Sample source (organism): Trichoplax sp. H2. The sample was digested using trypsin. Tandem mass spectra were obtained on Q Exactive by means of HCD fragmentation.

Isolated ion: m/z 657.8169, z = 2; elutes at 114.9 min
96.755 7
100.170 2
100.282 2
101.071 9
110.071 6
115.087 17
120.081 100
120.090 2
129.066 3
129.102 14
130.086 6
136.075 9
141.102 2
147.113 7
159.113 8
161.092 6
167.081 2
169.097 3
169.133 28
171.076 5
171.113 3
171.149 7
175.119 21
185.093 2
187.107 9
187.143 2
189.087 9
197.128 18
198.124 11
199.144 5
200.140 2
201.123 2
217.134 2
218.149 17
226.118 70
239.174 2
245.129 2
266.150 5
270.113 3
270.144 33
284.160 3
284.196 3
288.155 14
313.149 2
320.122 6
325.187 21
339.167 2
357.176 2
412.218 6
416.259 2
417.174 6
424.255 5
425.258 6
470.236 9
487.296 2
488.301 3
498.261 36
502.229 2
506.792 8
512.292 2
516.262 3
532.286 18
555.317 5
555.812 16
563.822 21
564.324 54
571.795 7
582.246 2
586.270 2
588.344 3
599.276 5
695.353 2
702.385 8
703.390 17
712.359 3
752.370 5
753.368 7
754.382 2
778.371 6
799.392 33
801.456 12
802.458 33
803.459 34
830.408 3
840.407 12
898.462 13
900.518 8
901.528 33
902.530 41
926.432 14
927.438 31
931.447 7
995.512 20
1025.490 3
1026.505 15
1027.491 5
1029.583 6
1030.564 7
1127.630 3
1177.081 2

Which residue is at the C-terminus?
The residue is lysine (K).

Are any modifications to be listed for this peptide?
Modifications to report: none.

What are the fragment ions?
147.113: y_1 +K
218.149: y_2 +A
470.236: y_4 +HD
599.276: y_5 +E
712.359: y_6 +I
799.392: y_7 +S
898.462: y_8 +V
995.512: y_9 +P
498.261: y_9^2
571.795: y_10^2 +F
320.122: b_3 +GDF
417.174: b_4 +P
129.102: y_1-H2O
130.086: y_1-NH3
200.140: y_2-H2O
201.123: y_2-NH3
582.246: y_5-NH3
266.150: int PVS-H2O
284.160: int PVS
110.071: immonium H
120.081: immonium F

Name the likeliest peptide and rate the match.
GDFPVSIEHDAK
How sure: 0.99

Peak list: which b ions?
b3 and b4.